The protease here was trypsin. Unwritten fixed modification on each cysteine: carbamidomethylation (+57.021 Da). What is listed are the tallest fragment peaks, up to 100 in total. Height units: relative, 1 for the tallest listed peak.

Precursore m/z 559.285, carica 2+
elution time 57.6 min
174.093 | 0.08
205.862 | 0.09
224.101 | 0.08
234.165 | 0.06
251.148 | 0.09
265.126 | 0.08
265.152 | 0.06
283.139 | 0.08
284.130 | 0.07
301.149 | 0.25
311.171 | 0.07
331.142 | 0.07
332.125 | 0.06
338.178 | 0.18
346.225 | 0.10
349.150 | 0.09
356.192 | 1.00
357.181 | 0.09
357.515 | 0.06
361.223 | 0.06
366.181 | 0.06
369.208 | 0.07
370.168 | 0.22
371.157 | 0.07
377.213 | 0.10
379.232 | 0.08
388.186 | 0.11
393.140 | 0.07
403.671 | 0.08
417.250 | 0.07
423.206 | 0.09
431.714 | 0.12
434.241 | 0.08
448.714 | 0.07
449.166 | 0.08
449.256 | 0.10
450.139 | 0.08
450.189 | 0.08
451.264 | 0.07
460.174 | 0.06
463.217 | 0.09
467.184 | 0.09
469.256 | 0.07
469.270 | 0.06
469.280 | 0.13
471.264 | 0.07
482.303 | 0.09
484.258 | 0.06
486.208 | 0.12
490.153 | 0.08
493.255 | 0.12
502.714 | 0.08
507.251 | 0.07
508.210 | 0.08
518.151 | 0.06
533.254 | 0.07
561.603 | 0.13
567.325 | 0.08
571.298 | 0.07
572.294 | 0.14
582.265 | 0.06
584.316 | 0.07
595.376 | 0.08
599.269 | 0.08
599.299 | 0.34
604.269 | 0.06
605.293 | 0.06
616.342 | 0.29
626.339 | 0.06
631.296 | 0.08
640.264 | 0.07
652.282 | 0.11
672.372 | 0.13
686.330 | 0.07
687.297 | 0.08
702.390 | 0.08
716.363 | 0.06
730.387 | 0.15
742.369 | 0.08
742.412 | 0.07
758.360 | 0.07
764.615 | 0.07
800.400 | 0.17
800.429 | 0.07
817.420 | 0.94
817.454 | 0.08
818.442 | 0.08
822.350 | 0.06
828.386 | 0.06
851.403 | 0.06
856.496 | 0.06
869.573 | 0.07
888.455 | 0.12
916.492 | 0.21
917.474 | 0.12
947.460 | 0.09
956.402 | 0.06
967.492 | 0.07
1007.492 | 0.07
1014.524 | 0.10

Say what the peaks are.
mz,ion
283.139,b3-H2O
301.149,b3
331.142,int(SNF-H2O)
338.178,y3-H2O
349.150,int(SNF)
356.192,y3
357.181,y6-NH3++
370.168,b4-H2O
371.157,b4-NH3
388.186,b4
451.264,y4-H2O
469.280,y4
493.255,y9-H2O++
616.342,y5
631.296,b6-H2O
730.387,y6
800.400,y7-NH3
817.420,y7
916.492,y8

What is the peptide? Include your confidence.
NSVSNFLHSL
P(correct): 99%

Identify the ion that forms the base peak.
Ion: y3. m/z: 356.192. Corresponds to the last 3 residues (HSL), charge 1+.

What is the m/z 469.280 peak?
Assignment for m/z 469.280: y4, i.e. the last 4 residues (LHSL), charge 1+.